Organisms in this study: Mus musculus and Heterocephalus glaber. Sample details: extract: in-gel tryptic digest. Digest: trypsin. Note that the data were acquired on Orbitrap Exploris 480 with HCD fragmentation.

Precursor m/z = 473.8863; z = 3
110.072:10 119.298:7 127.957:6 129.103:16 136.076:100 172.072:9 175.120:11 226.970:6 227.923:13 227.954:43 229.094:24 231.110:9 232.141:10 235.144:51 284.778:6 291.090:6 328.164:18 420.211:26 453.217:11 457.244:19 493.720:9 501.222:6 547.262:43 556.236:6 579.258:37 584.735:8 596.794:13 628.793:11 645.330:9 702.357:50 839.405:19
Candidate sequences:
* YVGNM[+15.9949]HGNEAVGR [very high, 99%]
Mods: oxidation on M5 | Chemical formula: C58H90N20O20S | Matched intensity: 66% | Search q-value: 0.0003 | Source protein: Carboxypeptidase E (CPE, A0A0N8ESM0) | Residues: 109-121 | Taxon: Heterocephalus glaber | Measured neutral mass: 1418.637 Da | Order taken from the database: G3-N4, N8-V11
Peak annotations: 110.072 imm(H), 136.076 imm(Y), 172.072 int. GN, 175.120 y1, 232.141 y2, 235.144 a2, 420.211 y8^2, 493.720 y9^2, 547.262 y11-CH4SO^2, 579.258 y11^2, 596.794 y12-CH4SO^2, 628.793 y12^2, 645.330 y6, 702.357 y7, 839.405 y8